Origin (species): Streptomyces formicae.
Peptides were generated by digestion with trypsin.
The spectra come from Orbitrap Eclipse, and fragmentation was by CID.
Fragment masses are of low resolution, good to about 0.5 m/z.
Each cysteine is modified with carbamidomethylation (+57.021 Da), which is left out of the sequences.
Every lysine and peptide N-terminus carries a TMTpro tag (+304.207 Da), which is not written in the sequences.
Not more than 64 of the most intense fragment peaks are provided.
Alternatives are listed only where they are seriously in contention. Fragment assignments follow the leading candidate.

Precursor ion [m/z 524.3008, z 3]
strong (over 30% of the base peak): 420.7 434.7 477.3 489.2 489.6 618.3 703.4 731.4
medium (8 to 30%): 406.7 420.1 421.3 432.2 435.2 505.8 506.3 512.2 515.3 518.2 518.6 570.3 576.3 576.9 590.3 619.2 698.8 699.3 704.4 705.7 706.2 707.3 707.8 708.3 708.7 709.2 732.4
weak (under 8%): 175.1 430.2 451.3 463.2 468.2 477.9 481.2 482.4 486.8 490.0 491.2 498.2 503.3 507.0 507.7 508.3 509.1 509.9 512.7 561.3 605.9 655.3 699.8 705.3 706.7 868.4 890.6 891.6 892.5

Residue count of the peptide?
The peptide is 12 residues long.

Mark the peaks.
y1 at 175.1, y4 at 432.2, y6 at 618.3, y7 at 731.4, y8 at 868.4, y8^2+ at 434.7, y11^2+ at 576.3, b1 at 420.1, b3 at 590.3, b4 at 703.4, b5^2+ at 420.7, b6^2+ at 477.3, b7^2+ at 505.8, b8^2+ at 570.3, b9^2+ at 605.9, b10^2+ at 655.3, b11^2+ at 698.8, parent-H2O^3+ at 518.6, y6 iso1 at 619.2, b4 iso1 at 704.4, y7 iso1 at 732.4

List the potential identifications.
1. DVALHLGEAVSR, probability 99%

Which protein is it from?
Long-chain-fatty-acid--CoA ligase (KY5_6714, A0A291QJH5), residues 26 to 37.